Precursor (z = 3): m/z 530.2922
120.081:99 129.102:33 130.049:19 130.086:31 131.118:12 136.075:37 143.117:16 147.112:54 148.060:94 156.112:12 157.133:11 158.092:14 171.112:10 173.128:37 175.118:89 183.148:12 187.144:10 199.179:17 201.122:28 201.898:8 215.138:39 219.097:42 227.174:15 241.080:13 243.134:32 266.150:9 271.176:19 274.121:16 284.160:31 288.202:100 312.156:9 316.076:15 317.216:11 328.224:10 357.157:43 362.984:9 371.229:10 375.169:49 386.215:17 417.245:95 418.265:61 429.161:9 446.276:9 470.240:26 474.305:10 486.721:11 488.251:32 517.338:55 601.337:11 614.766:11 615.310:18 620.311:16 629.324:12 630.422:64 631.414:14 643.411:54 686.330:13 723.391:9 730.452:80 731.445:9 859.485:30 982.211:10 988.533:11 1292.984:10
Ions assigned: 175.118 (y1 +R), 288.202 (y2 +L), 417.245 (y3 +E), 643.411 (y5 +LL), 859.485 (y7 +ES), 988.533 (y8 +E), 274.121 (b2 +LC[Carbamidomethyl]), 375.169 (b3 +T), 488.251 (b4 +L), 601.337 (b5 +L), 158.092 (y1-NH3), 271.176 (y2-NH3), 357.157 (b3-H2O), 470.240 (b4-H2O), 328.224 (internal TLL)
Potential peptides:
1. LC[Carbamidomethyl]TLLEESLLELR 99%
Molecular formula: C69H121N17O23S
Calculated mass: 1587.8542 Da
Intensity explained: 33%
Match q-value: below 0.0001
Protein match: Carnitine o-acetyltransferase (CAT2, B7G5X2)
Organism: Phaeodactylum tricornutum
Precursor neutral mass: 1587.855 Da
Stretches of unproven order: L1-C2, E7-S8

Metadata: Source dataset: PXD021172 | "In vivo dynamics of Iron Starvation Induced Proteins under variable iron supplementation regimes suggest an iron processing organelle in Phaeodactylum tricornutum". Sample source (organism): Phaeodactylum tricornutum. The sample: material: cells. The peptides result from digestion with trypsin. MS/MS acquired on Q Exactive Plus.